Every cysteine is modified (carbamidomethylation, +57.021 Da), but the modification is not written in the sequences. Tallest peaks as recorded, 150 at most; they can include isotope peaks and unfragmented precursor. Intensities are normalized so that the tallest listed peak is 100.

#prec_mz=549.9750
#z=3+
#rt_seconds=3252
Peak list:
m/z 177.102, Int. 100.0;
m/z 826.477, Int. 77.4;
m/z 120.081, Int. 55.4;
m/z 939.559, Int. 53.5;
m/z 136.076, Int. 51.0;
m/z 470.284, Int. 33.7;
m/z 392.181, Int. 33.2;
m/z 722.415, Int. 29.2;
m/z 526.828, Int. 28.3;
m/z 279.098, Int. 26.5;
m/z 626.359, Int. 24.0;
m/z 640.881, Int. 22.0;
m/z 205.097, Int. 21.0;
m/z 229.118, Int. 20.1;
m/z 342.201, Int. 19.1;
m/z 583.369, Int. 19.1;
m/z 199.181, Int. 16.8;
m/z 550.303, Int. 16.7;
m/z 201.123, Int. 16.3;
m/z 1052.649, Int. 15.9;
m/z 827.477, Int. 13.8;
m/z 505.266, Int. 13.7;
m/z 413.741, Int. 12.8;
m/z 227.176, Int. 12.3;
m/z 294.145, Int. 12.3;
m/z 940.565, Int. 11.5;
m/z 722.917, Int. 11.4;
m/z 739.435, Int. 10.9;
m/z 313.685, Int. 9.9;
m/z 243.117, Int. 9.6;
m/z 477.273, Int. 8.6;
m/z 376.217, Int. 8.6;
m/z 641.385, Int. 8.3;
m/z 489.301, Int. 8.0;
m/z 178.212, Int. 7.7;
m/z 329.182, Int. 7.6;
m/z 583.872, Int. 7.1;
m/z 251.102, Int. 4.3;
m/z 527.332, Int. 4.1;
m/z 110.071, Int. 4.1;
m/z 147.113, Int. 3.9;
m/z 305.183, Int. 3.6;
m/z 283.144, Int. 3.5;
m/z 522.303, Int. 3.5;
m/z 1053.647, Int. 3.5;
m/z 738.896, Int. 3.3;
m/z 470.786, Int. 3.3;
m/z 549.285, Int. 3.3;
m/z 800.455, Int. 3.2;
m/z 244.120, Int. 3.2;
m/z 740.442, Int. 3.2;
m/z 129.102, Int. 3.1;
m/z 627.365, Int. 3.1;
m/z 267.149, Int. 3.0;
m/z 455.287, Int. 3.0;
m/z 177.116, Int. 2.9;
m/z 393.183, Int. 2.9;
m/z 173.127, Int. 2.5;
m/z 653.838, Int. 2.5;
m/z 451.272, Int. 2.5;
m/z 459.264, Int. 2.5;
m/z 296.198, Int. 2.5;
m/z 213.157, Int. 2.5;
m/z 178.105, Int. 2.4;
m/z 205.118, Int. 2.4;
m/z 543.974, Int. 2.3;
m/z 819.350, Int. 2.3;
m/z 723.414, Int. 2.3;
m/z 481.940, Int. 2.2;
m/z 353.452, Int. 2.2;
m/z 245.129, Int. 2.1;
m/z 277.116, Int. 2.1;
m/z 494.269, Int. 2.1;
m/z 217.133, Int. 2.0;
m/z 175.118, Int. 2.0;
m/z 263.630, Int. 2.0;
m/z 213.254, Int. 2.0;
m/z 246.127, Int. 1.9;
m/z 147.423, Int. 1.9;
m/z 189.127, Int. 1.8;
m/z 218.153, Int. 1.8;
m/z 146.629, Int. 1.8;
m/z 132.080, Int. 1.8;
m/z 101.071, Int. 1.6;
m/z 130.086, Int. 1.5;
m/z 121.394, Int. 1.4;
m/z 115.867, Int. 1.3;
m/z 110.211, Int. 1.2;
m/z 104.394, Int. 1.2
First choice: GFYDLLISIHLASAK - 99%
Modifications: none
Monoisotopic mass: 1646.9032 Da
Precursor mass error: -0.0 ppm
Share of listed intensity explained: 86%
Backbone bonds with an ion: 13 of 14
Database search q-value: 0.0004
Measured neutral mass: 1646.903 Da
Peptide ends: one end was not made by the enzyme
Matched peaks:
y1: 147.11
y2: 218.15
y3: 305.18
y4: 376.22
y5: 489.30
y6: 626.36
y6²⁺: 313.69
y7: 739.44
y8: 826.48
y8²⁺: 413.74
y9: 939.56
y9²⁺: 470.28
y10: 1052.65
y10²⁺: 526.83
y11²⁺: 583.37
y12²⁺: 640.88
y13²⁺: 722.42
y13³⁺: 481.94
b2: 205.10
y1-H2O: 129.10
y1-NH3: 130.09
y2-NH3: 201.12
a2: 177.10
precursor-H2O³⁺: 543.97
internal LL-CO: 199.18
internal LL: 227.18
internal DL: 229.12
internal YD-CO: 251.10
internal YD: 279.10
internal DLL: 342.20
internal YDL: 392.18
internal ISIH: 451.27
internal DLLI: 455.29
internal YDLL: 505.27
imm(H): 110.07
imm(F): 120.08
imm(Y): 136.08
a2 13C: 178.11
internal YDL 13C: 393.18
y9²⁺ 13C: 470.79
y10²⁺ 13C: 527.33
y11²⁺ 13C: 583.87
y6 13C: 627.37
y12²⁺ 13C: 641.39
y13²⁺ 13C: 722.92
y13²⁺ 13C2: 723.41
y7 13C: 740.44
y8 13C: 827.48
y9 13C: 940.57
y10 13C: 1053.65

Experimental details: Experimental condition: run type: standard; material: synthetic tryptic peptide pool. Acquisition details: instrument Orbitrap Fusion ETD, fragmentation HCD. These are synthetic peptides, not a digest.